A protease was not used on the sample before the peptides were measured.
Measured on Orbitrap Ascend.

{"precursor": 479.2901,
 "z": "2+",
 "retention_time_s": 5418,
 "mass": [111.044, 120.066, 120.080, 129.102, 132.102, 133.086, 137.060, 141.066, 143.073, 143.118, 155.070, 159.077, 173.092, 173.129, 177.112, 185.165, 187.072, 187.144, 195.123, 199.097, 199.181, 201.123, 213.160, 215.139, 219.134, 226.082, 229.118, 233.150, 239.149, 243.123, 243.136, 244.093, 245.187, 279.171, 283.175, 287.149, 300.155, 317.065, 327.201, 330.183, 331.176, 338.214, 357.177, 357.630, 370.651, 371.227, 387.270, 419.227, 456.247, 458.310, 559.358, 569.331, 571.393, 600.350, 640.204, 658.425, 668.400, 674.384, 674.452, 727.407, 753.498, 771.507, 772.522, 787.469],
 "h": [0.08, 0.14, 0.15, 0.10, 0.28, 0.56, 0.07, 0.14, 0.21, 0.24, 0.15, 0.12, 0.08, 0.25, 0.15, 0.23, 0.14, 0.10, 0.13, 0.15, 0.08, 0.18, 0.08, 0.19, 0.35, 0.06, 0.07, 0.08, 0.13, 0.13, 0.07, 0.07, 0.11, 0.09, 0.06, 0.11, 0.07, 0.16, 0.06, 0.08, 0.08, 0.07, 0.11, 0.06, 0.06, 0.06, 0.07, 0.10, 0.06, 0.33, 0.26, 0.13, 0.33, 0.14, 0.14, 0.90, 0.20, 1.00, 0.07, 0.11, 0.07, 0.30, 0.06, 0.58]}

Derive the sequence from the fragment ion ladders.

Precursor m/z 479.2901, charge 2+, neutral mass 956.566 Da.

y ladder (C-terminus first), start = water + proton (19.018):
y1 132.102: +113.084 = L/I
y3 387.270: +255.168 = a gap (could be R + V, in either order)
y4 458.310: +71.040 = A
y5 571.393: +113.083 = L/I
y6 658.425: +87.032 = S
y7 771.507: +113.082 = L/I
MH+ exceeds the last y ion by 186.07, corresponding to a gap (could be W, or A + D, or E + G, in either order)

b ladder, starting at 1.007 for a proton, read from the N-terminus:
b ion 187.072: +186.065 = a gap (could be W, or A + D, or E + G, in either order)
b ion 300.155: +113.083 = L/I
b ion 727.407: +427.252 = residues left unassigned
MH+ less water exceeds the last b ion by 212.16, corresponding to a gap (could be L/I + V, in either order)

Joining the ladders at b 727.407 and y 387.270: 156.10 = R
Joining the ladders at b 727.407 and y 132.102: 99.07 = V

Combined: <gap 186.065>LSLARVL. These steps give only the mass of each gap. Each L may be isoleucine.

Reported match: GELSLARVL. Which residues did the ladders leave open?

186.065: GE, 186.064 by calculation
Peptide mass: 956.565 Da (calculated).

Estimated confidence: firm, 99%
Ions assigned: y1 = 132.102; y3 = 387.270; y4 = 458.310; y5 = 571.393; y6 = 658.425; y7 = 771.507; b2 = 187.072; b3 = 300.155; b7 = 727.407; y2-H2O = 213.160; y7-H2O = 753.498; a2 = 159.077